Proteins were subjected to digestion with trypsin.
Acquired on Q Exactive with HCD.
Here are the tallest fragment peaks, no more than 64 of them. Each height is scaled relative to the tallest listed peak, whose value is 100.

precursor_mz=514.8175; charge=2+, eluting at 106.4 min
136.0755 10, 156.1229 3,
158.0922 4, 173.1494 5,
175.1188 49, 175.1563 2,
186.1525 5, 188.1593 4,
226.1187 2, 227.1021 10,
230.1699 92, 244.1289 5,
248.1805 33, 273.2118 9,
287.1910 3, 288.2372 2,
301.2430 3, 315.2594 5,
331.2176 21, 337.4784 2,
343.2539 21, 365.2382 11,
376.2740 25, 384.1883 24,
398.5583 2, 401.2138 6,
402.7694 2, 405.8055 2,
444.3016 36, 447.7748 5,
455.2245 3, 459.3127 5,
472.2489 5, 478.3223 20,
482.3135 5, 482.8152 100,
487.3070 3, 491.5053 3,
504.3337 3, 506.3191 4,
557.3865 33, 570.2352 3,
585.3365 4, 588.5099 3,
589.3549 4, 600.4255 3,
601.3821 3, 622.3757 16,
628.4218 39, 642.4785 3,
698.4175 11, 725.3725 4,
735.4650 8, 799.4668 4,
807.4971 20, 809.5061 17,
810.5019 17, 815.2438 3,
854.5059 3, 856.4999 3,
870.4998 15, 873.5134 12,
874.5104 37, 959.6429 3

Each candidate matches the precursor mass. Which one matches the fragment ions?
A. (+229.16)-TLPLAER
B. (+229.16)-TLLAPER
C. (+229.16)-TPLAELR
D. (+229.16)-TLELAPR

Choose B, (+229.16)-TLLAPER. b and y ions that find a matching peak: 6 for A, 9 for B, 4 for C and 6 for D.

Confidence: almost certain
Marked peaks:
158.09 y1-NH3
175.12 y1
230.17 whole tag
331.22 b1
384.19 y3-NH3
401.21 y3
444.30 b2
455.22 y4-NH3
472.25 y4
557.39 b3
585.34 y5
600.43 a4
628.42 b4
698.42 y6